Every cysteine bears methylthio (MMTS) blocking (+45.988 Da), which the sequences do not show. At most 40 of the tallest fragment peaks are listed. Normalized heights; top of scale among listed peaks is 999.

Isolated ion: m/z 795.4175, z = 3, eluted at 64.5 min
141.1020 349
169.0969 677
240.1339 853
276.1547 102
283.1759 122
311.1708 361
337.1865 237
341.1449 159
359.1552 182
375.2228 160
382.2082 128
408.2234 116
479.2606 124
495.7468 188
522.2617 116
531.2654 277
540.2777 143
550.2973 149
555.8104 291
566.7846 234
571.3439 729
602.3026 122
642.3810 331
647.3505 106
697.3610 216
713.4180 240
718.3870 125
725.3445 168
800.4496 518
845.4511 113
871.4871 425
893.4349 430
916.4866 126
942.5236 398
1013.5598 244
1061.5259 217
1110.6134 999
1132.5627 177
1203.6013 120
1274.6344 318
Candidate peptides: {"EAASPTPAPAPAAAAPAAASAAPVVEK": "high, 98%"}
Mods: none; Chemical formula: C105H170N28O35; Error: -3.2 ppm; Intensity explained: 82%; Bonds covered: 16 of 26; Protein match: CRAL-TRIO domain-containing protein (AXG93_725s1190, A0A176WE05); Residues: 331-357; Neutral mass: 2383.231 Da
Peak annotations: y12 1110.6134, internal APA 240.1339, y5 571.3439, internal PA 169.0969, y8 800.4496, b10 893.4349, y9 871.4871, y10 942.5236, internal APAA 311.1708, internal PA-28 141.1020, y6 642.3810, b15 1274.6344, y12^2+ 555.8104, y11 1013.5598, y7 713.4180, internal PAPA 337.1865, b12 1061.5259, b4 359.1552, b13 1132.5627, b8 725.3445, y3 375.2228, b4-18 341.1449, internal PAAAA 382.2082, internal PAPAAA 479.2606, b14 1203.6013, internal PAPAA 408.2234, y2 276.1547

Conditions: Origin (species): Marchantia polymorpha. The enzyme used for digestion was trypsin. MS/MS on Orbitrap Exploris 480, fragmentation by HCD.